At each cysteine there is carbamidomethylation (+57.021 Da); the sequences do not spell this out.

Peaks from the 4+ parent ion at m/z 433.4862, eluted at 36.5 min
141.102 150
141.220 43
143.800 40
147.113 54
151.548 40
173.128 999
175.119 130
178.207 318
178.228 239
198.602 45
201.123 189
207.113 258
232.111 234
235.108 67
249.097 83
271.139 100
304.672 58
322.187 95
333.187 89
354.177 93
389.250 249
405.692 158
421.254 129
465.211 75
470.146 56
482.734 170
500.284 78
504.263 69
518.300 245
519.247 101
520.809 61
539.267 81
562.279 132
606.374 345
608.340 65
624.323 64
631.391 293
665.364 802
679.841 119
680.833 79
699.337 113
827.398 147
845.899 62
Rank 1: IK(+114.04)QGLIHQHCQVR
Confidence in the match: 99%
PTMs: a diglycine remnant of ubiquitin on K2; Formula: C73H123N27O20S; Calculated monoisotopic mass: 1729.9158 Da; Precursor error: -0.1 ppm; Share of listed intensity explained: 16%; Bonds covered: 7 of 12; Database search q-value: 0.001; From protein: tRNA (32-2'-O)-methyltransferase regulator THADA (THADA, Q6YHU6); Location: 626-638; Organism: Homo sapiens; Residues whose order the peaks leave open: I1-Q3, G4-L5, C10-V12
Fragment assignments: y(1) at 175.119 | y(4) at 562.279 | y(5) at 699.337 | y(6) at 827.398 | y(7)++ at 482.734 | y(8)++ at 539.267 | y(10)++ at 624.323 | y(6)-NH3++ at 405.692 | y(11)-NH3++ at 679.841

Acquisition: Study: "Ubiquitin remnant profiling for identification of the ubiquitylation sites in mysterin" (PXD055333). The sample originates from Homo sapiens. The sample: strain: HEK293T; material: cells; genotype: mysterin RING finger mutant (H4014N) overexpression; extract: K-ε-GG ubiquitin remnant peptide enrichment. Proteins were cut into peptides with trypsin. Measured on Orbitrap Fusion Lumos (HCD).